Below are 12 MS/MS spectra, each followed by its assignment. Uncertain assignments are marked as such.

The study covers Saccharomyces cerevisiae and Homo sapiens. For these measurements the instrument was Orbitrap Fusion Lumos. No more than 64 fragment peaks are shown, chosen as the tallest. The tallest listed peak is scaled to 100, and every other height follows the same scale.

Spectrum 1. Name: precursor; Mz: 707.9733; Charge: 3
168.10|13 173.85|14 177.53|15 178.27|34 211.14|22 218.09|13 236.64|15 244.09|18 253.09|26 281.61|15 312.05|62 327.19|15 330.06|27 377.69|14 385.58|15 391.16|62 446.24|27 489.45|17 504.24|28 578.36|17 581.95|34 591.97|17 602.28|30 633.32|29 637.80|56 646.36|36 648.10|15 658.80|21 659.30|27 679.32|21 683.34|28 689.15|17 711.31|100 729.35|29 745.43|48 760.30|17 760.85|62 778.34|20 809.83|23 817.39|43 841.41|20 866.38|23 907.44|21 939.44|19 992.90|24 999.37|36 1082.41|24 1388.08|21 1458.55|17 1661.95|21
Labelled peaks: none made
ID: no reliable match

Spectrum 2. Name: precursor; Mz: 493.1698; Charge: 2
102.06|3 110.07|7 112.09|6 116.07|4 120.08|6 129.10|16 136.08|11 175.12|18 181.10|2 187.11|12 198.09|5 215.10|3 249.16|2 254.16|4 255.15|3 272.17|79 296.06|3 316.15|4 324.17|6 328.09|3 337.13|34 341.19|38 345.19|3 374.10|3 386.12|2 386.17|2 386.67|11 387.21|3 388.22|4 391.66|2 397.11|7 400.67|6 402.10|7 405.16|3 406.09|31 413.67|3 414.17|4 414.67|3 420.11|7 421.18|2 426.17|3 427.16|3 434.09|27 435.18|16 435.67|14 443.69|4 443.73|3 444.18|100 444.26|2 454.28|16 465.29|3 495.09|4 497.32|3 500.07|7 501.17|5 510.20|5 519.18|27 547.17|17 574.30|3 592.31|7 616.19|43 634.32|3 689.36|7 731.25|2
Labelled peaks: none made
ID: not identified

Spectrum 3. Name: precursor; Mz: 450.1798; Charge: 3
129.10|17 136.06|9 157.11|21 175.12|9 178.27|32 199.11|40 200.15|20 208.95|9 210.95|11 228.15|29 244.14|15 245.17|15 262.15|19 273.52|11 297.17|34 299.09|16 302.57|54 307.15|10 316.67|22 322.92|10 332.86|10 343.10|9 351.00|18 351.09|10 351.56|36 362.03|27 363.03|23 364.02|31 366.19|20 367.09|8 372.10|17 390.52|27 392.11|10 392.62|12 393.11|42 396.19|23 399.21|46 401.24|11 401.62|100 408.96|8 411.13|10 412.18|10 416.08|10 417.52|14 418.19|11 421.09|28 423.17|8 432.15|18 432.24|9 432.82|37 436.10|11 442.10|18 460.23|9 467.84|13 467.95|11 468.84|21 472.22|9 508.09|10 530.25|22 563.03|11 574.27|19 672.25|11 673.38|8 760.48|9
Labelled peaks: y1 175.12, y2 262.15, y3 399.21, y4 530.25, b2 244.14, b5 672.25, y1-18 157.11, b4-98 460.23, b5-98 574.27, parent-98^3+ 417.52
ID: RSS[Phospho]FNM[Oxidation]MHSR
Conf.: 0.70
Could also be: RS[Phospho]SFNM[Oxidation]MHSR - 0.25

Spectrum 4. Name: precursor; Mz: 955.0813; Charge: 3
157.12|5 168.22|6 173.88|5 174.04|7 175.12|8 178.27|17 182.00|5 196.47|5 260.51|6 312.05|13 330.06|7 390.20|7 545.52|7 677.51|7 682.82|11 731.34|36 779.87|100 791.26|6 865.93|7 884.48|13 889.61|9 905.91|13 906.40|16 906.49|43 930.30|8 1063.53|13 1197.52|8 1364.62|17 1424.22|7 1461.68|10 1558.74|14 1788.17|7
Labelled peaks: none made
ID: unassigned

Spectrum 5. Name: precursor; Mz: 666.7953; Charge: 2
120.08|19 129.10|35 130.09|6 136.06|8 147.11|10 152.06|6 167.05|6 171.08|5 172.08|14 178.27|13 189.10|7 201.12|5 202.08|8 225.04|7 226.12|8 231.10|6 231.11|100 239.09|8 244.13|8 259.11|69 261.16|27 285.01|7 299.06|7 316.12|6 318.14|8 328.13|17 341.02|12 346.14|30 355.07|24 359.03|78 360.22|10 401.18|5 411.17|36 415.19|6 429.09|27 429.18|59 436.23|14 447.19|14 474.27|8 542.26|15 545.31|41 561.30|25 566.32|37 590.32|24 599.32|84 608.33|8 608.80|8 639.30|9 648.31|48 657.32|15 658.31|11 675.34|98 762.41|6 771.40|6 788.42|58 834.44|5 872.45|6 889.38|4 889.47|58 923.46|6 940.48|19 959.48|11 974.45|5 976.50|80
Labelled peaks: y1 147.11, y2 261.16, y3 360.22, y4 474.27, y5 561.30, y6 675.34, y7 788.42, y8 889.47, y9 976.50, y1-18 129.10, y1-17 130.09, y2-17 244.13, y6-17 658.31, y7-17 771.40, y8-17 872.45, y8-18^2+ 436.23, y9-17 959.48, b2-98 259.11, b3-98 346.14, b4-98 447.19, b9-98 974.45, internal NS 202.08, internal NSN 316.12, internal NSNV 415.19, imm. F 120.08
ID: [Acetyl]-S[Phospho]FSTINSNVNK
Conf.: 0.98
PTMs: acetylation on the N-terminus and phosphorylation on S1; Molecular formula: C53H86N15O23P

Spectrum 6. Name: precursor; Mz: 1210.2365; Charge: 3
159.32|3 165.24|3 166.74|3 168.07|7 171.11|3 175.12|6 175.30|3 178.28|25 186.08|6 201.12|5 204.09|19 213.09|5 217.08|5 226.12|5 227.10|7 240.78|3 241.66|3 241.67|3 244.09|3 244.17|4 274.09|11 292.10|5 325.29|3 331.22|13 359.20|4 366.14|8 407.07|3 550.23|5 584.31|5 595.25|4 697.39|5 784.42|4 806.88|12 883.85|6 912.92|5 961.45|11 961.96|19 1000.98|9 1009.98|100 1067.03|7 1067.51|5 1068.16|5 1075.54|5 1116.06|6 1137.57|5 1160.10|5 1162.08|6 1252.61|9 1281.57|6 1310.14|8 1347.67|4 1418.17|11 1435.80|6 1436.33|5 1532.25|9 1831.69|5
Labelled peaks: none made
ID: no confident match

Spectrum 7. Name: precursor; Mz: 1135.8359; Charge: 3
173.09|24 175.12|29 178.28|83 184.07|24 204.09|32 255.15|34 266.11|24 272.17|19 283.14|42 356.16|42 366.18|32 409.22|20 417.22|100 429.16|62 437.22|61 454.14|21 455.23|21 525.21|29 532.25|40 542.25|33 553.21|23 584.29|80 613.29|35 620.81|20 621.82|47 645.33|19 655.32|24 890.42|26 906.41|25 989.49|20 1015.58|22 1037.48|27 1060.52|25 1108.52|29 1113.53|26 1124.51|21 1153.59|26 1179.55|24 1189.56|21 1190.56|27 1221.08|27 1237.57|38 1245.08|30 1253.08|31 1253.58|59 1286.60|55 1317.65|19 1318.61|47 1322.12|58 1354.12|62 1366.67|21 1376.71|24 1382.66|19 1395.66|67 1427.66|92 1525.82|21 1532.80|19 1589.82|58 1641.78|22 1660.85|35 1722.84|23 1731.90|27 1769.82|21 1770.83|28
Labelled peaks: y1 175.12, y3 417.22, y4 532.25, y5 645.33, y7 890.42, y8 1037.48, y9 1108.52, y10 1237.57, y13 1641.78, y14 1769.82, y18^2+ 1113.53, b2 173.09, b4 454.14, b5 553.21, b4-98 356.16, b5-98 455.23, a5 525.21, y14 isotope 1770.83
ID: ATS[Phospho]NVFAM[Oxidation]FDQSQIQEFKEAFNMIDQNR
Conf.: 0.85
Could also be: AT[Phospho]SNVFAM[Oxidation]FDQSQIQEFKEAFNMIDQNR - 0.10
PTMs: phosphorylation on S3 and oxidation on M8; Molecular formula: C144H218N39O51PS2

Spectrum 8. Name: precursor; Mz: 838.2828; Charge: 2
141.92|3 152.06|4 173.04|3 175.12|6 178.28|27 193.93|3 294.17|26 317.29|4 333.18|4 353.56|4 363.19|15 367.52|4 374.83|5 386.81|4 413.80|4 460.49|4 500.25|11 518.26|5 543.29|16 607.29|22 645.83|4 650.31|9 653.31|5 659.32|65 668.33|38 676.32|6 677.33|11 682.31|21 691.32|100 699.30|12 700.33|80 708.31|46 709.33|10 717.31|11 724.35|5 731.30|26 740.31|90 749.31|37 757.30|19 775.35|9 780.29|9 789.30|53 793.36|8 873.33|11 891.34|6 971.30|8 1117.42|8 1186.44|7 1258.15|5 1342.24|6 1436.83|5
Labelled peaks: y1 175.12, y3 363.19, y5 607.29, b2 294.17, y5-64 543.29, y6-98 676.32, y9-98 1117.42, b4-98 500.25, b7-98 971.30, parent-98^2+ 789.30
ID: RHS[Phospho]HS[Phospho]HS[Phospho]PM[Oxidation]STR
Conf.: 0.85
Could also be: RHS[Phospho]HS[Phospho]HSPM[Oxidation]S[Phospho]TR - 0.05
PTMs: phosphorylation on S3, phosphorylation on S5, phosphorylation on S7 and oxidation on M9; Molecular formula: C56H93N24O28P3S

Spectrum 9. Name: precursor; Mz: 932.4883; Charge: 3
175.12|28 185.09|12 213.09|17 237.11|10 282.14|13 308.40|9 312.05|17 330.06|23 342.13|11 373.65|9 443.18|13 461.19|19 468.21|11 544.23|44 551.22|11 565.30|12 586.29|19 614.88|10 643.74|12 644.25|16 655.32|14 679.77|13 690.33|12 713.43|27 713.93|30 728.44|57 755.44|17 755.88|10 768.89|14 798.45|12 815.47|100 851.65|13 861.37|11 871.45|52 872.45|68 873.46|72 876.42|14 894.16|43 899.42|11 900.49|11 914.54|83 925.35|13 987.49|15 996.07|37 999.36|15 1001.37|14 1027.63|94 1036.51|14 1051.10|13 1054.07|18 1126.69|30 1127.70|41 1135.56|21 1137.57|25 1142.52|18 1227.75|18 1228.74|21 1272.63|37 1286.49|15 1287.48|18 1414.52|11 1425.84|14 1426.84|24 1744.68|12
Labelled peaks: y1 175.12, y6 728.44, y7 815.47, y8 914.54, y9 1027.63, y10 1126.69, y11 1227.75, y13 1425.84, y13^2+ 713.43, b4 461.19, b6 690.33, y7-17 798.45, b2-18 213.09, b3-18 342.13, b4-18 443.18, b5-18 544.23, b11-18^2+ 586.29, b12-98 1272.63, internal PS 185.09, y13^2+ isotope 713.93, y10 isotope 1127.70, y11 isotope 1228.74, y13 isotope 1426.84
ID: [Acetyl]-STETTKPSITTT[Phospho]PTTVLVSPNTLKR
Conf.: 0.25
Could also be: [Acetyl]-STETTKPSITT[Phospho]TPTTVLVSPNTLKR - 0.25; [Acetyl]-STETTKPSIT[Phospho]TTPTTVLVSPNTLKR - 0.10; [Acetyl]-STETTKPS[Phospho]ITTTPTTVLVSPNTLKR - 0.10

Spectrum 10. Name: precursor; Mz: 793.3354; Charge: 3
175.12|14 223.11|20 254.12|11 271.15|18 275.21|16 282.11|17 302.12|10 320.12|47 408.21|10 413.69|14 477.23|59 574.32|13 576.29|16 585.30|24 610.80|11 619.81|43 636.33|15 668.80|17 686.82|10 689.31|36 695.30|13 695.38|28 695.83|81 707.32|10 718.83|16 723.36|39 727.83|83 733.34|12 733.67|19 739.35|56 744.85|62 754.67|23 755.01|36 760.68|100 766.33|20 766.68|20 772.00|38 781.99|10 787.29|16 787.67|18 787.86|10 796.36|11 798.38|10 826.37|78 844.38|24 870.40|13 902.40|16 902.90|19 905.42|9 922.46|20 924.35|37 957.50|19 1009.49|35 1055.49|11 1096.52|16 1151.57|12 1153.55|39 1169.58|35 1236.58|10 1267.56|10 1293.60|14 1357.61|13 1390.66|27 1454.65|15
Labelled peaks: y1 175.12, y6 636.33, y7 723.36, y9 922.46, y10 1009.49, y11 1096.52, y12 1153.55, y14 1357.61, y15 1454.65, y15^2+ 727.83, y16^2+ 796.36, y18^2+ 902.40, b2 271.15, b3 408.21, b6 787.29, b7 924.35, y13-64 1236.58, y14-64 1293.60, y15-64 1390.66, y15-64^2+ 695.83, y15-18^2+ 718.83, y16-17^2+ 787.86, y18-64^2+ 870.40, b2-17 254.12, b4-98 477.23, b6-98 689.31, b7-98 826.37, b7-98^2+ 413.69, parent-98^3+ 760.68, parent-64^3+ 772.00, parent-17^3+ 787.67, internal PGM[Oxidation] 302.12, y18^2+ isotope 902.90
ID: NRHS[Phospho]PDHPGM[Oxidation]GSSQASSSSSLR
Conf.: 0.99
PTMs: phosphorylation on S4 and oxidation on M10; Molecular formula: C89H145N34O39PS

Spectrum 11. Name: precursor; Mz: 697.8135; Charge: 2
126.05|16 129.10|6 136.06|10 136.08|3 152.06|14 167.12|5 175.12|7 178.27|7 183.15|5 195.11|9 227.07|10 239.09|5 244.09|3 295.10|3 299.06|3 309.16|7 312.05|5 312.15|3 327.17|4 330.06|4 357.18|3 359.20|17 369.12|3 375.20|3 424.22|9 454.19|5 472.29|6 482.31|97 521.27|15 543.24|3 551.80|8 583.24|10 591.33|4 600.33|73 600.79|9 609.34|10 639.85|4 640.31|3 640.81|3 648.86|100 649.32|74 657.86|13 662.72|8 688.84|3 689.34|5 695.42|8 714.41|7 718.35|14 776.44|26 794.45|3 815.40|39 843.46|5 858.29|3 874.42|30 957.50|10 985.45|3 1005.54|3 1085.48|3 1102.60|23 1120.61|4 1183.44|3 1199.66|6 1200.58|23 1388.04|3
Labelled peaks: none made
ID: no confident match

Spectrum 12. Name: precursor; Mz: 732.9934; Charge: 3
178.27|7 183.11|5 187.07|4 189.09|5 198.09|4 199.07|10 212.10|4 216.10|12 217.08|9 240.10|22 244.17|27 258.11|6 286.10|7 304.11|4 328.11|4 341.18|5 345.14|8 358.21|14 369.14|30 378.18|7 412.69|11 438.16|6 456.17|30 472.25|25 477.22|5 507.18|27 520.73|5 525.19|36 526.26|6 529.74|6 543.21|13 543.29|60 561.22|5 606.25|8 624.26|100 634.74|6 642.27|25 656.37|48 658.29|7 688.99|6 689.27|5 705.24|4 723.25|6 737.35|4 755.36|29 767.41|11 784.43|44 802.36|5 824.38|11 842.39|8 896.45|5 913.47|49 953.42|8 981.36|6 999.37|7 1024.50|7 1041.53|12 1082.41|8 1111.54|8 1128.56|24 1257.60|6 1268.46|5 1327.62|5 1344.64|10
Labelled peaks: y2 244.17, y3 358.21, y4 472.25, y5 543.29, y6 656.37, y7 784.43, y8 913.47, y9 1041.53, y10 1128.56, y11 1257.60, y12 1344.64, y3-17 341.18, y5-17 526.26, y7-17 767.41, y8-17 896.45, y9-17 1024.50, y10-17 1111.54, y12-17 1327.62, b2-98 240.10, b3-98 369.14, b4-98 456.17, b5-98 543.21, b6-98 642.27, b7-98 755.36, b8-98 842.39, internal ES-28 189.09, internal SQ-18 198.09, internal ES-18 199.07, internal NP 212.10, internal SQ 216.10, internal ES 217.08, internal QE 258.11, internal ESS-18 286.10, internal ESS 304.11, internal QES 345.14
ID: [Acetyl]-S[Phospho]QESSVLSESQEQLANNPK
Conf.: 0.70
Could also be: [Acetyl]-SQES[Phospho]SVLSESQEQLANNPK - 0.20; [Acetyl]-SQESS[Phospho]VLSESQEQLANNPK - 0.05